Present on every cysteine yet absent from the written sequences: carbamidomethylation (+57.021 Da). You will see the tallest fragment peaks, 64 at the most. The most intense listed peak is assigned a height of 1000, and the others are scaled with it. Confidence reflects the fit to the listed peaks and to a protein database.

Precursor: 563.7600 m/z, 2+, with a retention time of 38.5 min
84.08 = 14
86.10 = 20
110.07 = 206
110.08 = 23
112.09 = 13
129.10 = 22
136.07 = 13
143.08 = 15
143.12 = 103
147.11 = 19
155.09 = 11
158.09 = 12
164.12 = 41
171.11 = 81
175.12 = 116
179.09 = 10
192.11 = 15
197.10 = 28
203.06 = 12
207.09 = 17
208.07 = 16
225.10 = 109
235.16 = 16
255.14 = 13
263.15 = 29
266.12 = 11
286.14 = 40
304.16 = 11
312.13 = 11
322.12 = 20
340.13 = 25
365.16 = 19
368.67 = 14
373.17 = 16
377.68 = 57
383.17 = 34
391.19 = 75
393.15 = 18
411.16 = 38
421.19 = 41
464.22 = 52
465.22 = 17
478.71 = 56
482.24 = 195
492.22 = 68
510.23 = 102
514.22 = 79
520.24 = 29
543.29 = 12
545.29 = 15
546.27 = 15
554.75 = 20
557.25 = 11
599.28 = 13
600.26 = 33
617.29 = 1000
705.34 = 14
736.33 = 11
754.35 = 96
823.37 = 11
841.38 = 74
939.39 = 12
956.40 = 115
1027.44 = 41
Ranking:
#1 VADSHPESER: 0.99
PTMs: none
Precursor error: +0.3 ppm
Share of listed intensity explained: 85%
Bonds covered: 9 of 9
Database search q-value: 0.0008
Protein: Spectrin beta chain, non-erythrocytic 1 (Sptbn1, Q62261)
Taxon: Mus musculus
Termini: one end was not made by the enzyme
Stretches of unproven order: none
Peak annotations:
mz,ion
110.07,imm(H)
112.09,imm(R-NH3)
143.12,a2
158.09,y1-NH3
171.11,b2
175.12,y1
197.10,int SH-CO
207.09,int SH-H2O
225.10,int SH
286.14,b3
304.16,y2
322.12,int DSH-H2O
340.13,int DSH
368.67,b7(2+)
373.17,b4
377.68,y6(2+)
391.19,y3
411.16,int ADSH
421.19,y7(2+)
478.71,y8(2+)
482.24,a5
492.22,b5-H2O
510.23,b5
514.22,y9(2+)
520.24,y4
554.75,prec-H2O(2+)
599.28,y5-H2O
600.26,y5-NH3
617.29,y5
736.33,b7
754.35,y6
841.38,y7
956.40,y8
1027.44,y9

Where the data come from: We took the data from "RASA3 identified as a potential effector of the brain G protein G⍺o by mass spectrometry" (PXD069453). Sample organism: Mus musculus. Recorded for this sample: material: whole brain lysate immunoprecipitate; treatment: control IgG IP; extract: gel plug in-gel tryptic digest. enzyme=trypsin. Instrument | Q Exactive Plus.